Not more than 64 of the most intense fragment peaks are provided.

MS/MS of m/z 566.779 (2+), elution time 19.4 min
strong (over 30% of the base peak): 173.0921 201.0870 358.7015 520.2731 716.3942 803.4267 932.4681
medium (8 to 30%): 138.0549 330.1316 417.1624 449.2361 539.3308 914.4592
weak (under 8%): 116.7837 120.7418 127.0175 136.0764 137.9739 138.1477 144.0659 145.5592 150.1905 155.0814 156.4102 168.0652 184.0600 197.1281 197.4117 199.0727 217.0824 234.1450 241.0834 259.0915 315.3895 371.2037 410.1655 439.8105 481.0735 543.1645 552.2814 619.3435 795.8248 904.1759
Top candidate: AEESPVASQSK, confident, 99%
Modifications: none
Chemical formula: C46H77N13O20
Share of listed intensity explained: 77%
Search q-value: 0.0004
Observed mass: 1131.543 Da
Assigned peaks:
a2	173.0921
int PV	197.1281
int ES-H2O	199.0727
b2	201.0870
int ES	217.0824
y2	234.1450
int EE-H2O	241.0834
int EE	259.0915
b3	330.1316
y7++	358.7015
b4	417.1624
y4	449.2361
y5	520.2731
y6	619.3435
y7	716.3942
y8	803.4267
y9-H2O	914.4592
y9	932.4681

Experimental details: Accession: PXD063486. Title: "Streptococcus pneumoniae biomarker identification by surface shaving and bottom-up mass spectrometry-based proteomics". Species sampled: Streptococcus pneumoniae. Recorded for this sample: strain: CCUG 17113; material: intact cells (surface-shaved peptides); medium: Columbia agar with 5% horse blood; time: 18 h (stationary phase); extract: trypsin surface shaving; method: Orbitrap Fusion Lumos, DDA. The digesting enzyme was trypsin.